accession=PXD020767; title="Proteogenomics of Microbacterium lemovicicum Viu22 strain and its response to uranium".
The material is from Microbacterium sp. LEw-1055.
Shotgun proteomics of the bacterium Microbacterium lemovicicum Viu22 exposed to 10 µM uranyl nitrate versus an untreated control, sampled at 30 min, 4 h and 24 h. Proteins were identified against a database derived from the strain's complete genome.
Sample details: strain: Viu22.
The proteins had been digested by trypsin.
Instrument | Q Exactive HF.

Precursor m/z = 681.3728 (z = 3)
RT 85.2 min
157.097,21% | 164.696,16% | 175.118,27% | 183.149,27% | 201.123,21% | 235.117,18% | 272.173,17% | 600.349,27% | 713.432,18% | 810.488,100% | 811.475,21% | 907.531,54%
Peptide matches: {"DSANPHILSLSPPLNITPR": "very likely"}
Modifications: none
Elemental formula: C90H148N26O28
Calculated mass: 2041.0956 Da
Error: +0.5 ppm
Observed mass: 2041.097 Da
Order taken from the database: D1-S11, N15-T17
Ions assigned: 175.118: y_1+ | 201.123: internal-LS | 272.173: y_2+ | 600.349: y_5+ | 713.432: y_6+ | 810.488: y_7+ | 907.531: y_8+